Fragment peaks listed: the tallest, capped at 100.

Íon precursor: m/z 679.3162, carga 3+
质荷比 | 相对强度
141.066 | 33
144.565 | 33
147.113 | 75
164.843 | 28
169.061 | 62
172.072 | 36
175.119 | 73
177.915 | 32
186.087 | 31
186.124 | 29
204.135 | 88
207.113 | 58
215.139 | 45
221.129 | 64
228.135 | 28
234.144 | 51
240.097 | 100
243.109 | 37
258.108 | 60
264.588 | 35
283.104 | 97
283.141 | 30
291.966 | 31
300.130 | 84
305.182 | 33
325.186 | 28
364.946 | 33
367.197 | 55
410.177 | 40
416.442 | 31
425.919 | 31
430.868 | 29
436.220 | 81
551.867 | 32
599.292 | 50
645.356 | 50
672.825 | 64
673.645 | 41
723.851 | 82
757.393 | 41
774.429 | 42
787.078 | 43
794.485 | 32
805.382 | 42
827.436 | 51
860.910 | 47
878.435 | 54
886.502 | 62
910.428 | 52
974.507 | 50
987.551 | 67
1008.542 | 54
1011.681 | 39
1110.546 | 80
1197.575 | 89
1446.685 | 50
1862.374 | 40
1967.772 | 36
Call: QGNQYTFSSIEREEYGK
Certainty: 0.99
Chemical formula: C88H130N24O32 | Theoretical neutral mass: 2034.9283 Da | Explained intensity: 32% | Backbone bonds with an ion: 9 of 16 | From protein: FACT complex subunit SSRP1 (ssrp1a, A0A8P4KRG3) | Protein positions: 398-414
Fragment matches: [(147.113, "y1"), (204.135, "y2"), (367.197, "y3"), (910.428, "y7"), (1110.546, "y9"), (1197.575, "y10"), (599.292, "y10++"), (672.825, "y11++"), (186.087, "b2"), (300.130, "b3"), (186.124, "y2-H2O"), (169.061, "b2-NH3"), (283.104, "b3-NH3"), (410.177, "b4-H2O"), (673.645, "p-NH3+++")]

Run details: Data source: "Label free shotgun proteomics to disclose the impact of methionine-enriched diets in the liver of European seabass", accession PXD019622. Source organism: Dicentrarchus labrax. Liver protein extracted in urea/thiourea/CHAPS, 2-D cleanup, SP3 preparation, Trypsin/LysC digestion; nanoLC on 50 cm C18 EASY-Spray column coupled to Q Exactive, positive DDA top-10 HCD; TOP3 precursor-intensity label-free quantification. The peptides result from digestion with trypsin. Source instrument: Q Exactive.